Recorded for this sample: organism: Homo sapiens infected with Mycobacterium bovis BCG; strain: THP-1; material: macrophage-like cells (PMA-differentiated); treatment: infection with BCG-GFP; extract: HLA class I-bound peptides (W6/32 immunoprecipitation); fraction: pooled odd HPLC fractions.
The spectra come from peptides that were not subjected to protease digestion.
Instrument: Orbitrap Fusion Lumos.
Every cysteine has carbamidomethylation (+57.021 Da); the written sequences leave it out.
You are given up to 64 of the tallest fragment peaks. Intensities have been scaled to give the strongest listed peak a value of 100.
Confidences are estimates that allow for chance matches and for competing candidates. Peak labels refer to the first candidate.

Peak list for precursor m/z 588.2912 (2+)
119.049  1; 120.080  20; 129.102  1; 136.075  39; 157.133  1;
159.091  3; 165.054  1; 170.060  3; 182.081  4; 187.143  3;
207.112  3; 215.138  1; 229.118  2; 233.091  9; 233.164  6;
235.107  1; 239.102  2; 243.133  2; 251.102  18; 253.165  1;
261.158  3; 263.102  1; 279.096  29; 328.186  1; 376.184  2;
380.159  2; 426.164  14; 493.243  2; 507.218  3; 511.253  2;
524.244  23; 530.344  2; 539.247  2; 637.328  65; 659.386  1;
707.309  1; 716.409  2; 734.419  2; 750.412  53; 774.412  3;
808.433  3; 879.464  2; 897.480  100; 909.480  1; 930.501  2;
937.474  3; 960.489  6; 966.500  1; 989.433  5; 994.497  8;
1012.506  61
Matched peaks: 182.081 y1, 239.102 y2, 524.244 y4, 637.328 y5, 750.412 y6, 897.480 y7, 1012.506 y8, 279.096 b2, 426.164 b3, 539.247 b4, 808.433 b6, 937.474 b7, 994.497 b8, 507.218 y4-NH3, 879.464 y7-H2O, 251.102 a2, 511.253 a4, 909.480 a7, 966.500 a8, 233.164 FL-CO internal, 235.107 DF-CO internal, 261.158 FL internal, 263.102 DF internal, 376.184 DFL internal, 530.344 FLIR internal, 120.080 Imm-F, 136.075 Imm-Y
Match: YDFLIREGY
Assignment confidence: almost certain
PTMs: none | Mass error: +1.7 ppm | Bond coverage: 8 of 8 | Protein match: Transcriptional adapter 2-alpha (TADA2A, O75478) | Residues: 431-439 | Observed mass: 1174.568 Da | Residues whose order the peaks leave open: none